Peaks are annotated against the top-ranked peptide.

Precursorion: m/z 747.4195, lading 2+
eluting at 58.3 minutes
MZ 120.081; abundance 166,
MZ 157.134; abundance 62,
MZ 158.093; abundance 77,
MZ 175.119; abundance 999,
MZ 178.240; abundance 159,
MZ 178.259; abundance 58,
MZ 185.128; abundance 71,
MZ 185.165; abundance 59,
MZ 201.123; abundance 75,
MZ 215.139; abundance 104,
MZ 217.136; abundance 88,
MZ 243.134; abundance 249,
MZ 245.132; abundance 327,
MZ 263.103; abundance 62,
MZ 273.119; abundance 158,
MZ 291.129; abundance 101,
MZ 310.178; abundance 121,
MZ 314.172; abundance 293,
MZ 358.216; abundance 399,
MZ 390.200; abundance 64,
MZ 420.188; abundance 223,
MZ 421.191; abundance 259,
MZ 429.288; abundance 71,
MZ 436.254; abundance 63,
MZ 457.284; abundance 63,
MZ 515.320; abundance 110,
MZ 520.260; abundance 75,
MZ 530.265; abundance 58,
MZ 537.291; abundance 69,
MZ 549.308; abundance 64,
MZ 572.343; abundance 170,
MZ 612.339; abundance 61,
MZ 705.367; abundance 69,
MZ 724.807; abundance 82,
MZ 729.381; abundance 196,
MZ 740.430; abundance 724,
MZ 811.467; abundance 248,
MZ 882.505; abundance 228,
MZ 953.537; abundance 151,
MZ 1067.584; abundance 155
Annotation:
515.320,y5
572.343,y6 +G
740.430,y8 +PA
811.467,y9 +A
882.505,y10 +A
953.537,y11 +A
1067.584,y12 +N
243.134,b2 +LE
314.172,b3 +A
612.339,b6 +LNA
215.139,a2
436.254,int PAGPL
Rank 1: LEALNAAAPAGPLTGK
Assignment confidence: 99%
Monoisotopic mass: 1492.8249 Da | Backbone bonds with an ion: 9 of 15 | Neutral mass: 1492.824 Da | Order not shown by the fragments: L1-E2, P9-A10, P12-K16

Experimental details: The sample material stems from Moorella thermoacetica ATCC 39073. The sample: strain: ATCC 39073. Protein cleavage by trypsin. These are HCD spectra acquired on Orbitrap Fusion Lumos.